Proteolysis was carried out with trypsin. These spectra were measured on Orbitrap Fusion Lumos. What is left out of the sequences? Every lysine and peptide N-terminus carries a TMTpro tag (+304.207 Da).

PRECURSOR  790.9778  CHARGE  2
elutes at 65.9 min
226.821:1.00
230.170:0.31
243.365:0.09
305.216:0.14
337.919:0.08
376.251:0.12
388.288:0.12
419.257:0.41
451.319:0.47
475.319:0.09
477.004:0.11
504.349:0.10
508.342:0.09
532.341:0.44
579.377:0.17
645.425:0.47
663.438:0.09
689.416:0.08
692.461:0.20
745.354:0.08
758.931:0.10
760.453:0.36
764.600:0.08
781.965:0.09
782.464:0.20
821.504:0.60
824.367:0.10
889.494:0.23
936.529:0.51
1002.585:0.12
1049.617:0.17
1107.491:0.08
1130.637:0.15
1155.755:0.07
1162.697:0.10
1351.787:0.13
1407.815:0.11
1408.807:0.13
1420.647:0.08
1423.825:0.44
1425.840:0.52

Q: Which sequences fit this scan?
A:
1. NILN(+0.98)ELQK: 99%

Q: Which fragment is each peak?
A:
| m/z | ion |
|---|---|
| 305.216 | tag ion |
| 419.257 | b1 |
| 451.319 | y1 |
| 504.349 | a2 |
| 532.341 | b2 |
| 579.377 | y2 |
| 645.425 | b3 |
| 692.461 | y3 |
| 760.453 | b4 |
| 781.965 | precursor-H2O²⁺ |
| 782.464 | precursor-NH3²⁺ |
| 821.504 | y4 |
| 889.494 | b5 |
| 936.529 | y5 |
| 1002.585 | b6 |
| 1049.617 | y6 |
| 1130.637 | b7 |
| 1162.697 | y7 |

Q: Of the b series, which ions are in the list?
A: b1, b2, b3, b4, b5, b6 and b7.

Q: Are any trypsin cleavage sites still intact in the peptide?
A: No site was missed.

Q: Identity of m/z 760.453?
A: m/z 760.453 is labelled b4, which refers to the first 4 residues (NILN), charge 1+.

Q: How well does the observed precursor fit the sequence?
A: Theoretical m/z = 790.9788, thus error = -1.3 ppm.